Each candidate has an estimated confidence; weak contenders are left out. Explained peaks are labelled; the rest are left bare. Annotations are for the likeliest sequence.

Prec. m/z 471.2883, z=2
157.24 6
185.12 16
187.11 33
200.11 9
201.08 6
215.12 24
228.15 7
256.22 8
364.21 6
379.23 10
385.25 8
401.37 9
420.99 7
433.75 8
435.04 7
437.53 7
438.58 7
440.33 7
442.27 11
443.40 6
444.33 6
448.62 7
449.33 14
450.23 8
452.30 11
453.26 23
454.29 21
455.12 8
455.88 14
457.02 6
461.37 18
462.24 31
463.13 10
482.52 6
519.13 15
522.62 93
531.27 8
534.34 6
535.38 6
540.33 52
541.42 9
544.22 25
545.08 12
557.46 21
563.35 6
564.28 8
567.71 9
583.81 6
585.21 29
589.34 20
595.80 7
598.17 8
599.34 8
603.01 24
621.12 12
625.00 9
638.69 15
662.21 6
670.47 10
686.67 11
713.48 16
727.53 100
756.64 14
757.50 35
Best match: unknown
Measured neutral mass: 940.562 Da

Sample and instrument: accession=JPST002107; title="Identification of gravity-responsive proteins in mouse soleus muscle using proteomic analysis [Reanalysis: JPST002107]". Taxonomy: Mus musculus. Protein digestion was performed with trypsin. Instrument: LTQ Orbitrap Elite; fragmentation: CID. Fragment m/z values are accurate only to about 0.5.